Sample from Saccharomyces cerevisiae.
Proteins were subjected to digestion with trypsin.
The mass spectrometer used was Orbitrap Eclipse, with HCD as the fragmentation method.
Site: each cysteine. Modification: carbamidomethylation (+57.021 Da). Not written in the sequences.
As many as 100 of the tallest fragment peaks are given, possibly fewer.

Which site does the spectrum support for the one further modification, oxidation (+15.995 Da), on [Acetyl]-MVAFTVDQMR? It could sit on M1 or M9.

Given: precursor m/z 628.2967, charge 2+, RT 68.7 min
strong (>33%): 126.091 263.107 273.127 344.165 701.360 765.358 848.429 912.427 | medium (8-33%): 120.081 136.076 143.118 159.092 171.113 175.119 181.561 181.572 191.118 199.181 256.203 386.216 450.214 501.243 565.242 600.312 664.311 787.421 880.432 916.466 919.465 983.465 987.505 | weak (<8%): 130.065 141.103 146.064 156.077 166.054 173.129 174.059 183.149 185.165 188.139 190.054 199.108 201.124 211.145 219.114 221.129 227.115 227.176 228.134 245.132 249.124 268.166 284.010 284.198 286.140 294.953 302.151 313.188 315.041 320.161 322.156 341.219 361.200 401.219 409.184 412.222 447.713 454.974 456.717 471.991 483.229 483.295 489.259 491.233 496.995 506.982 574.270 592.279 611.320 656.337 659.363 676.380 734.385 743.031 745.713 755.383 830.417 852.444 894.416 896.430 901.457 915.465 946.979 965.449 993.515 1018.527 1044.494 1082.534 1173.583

Ion evidence (b2 at 273.127, b3 at 344.165 and y6 at 765.358) fits M9, not M1. The peptide is [Acetyl]-MVAFTVDQM[Oxidation]R, with the modification on M9.

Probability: 99%
Identified fragments:
120.081: imm. F
143.118: internal VA-CO
146.064: a1
171.113: internal VA
173.129: internal TV-CO
174.059: b1
175.119: y1
191.118: internal AF-CO
201.124: internal TV
219.114: internal AF
221.129: internal FT-CO
245.132: a2
249.124: internal FT
273.127: b2
302.151: internal AFT-H2O
320.161: internal AFT
322.156: y2
344.165: b3
386.216: y3-CH4SO
447.713: y7-H2O++
450.214: y3
456.717: y7++
483.229: y8-H2O++
491.233: b4
501.243: y4-CH4SO
565.242: y4
574.270: b5-H2O
592.279: b5
600.312: y5-CH4SO
664.311: y5
701.360: y6-CH4SO
765.358: y6
848.429: y7-CH4SO
894.416: y7-H2O
912.427: y7
919.465: y8-CH4SO
965.449: y8-H2O
983.465: y8
1082.534: y9